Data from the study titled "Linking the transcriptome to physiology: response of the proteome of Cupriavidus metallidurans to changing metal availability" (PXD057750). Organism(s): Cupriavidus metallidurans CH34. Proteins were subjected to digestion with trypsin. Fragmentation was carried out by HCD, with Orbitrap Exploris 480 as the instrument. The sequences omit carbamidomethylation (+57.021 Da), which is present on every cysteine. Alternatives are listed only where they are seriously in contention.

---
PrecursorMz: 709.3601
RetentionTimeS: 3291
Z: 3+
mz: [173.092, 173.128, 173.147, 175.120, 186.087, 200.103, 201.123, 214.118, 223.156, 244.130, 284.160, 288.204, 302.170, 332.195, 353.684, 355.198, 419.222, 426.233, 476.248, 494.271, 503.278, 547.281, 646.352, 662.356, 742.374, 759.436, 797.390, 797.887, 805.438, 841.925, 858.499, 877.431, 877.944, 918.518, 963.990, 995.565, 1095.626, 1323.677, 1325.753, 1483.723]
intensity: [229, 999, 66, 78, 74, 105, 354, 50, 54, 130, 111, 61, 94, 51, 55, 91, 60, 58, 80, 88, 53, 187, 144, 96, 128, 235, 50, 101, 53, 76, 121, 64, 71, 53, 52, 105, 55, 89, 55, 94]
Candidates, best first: {"TVTAAAQCGGDVHVLVAGSNAK": "99%"}
PTMs: only the fixed ones
Molecular formula: C88H148N28O31S
Intensity explained: 83%
Bonds covered: 14 of 21
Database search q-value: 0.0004
Protein's organism: Cupriavidus metallidurans
Ions assigned: internal-TA at 173.092 | a2 at 173.128 | internal-NA at 186.087 | internal-AQ at 200.103 | b2 at 201.123 | internal-AAA at 214.118 | internal-TAA at 244.130 | b3-H2O at 284.160 | b3 at 302.170 | y3 at 332.195 | b4-H2O at 355.198 | y4 at 419.222 | b5-H2O at 426.233 | y5 at 476.248 | y6 at 547.281 | y7 at 646.352 | y14 2+ at 662.356 | y15 2+ at 742.374 | y8 at 759.436 | y16-H2O 2+ at 797.390 | y16-NH3 2+ at 797.887 | y17 2+ at 841.925 | y9 at 858.499 | y18 2+ at 877.431 | y10 at 995.565 | y14 at 1323.677 | y15 at 1483.723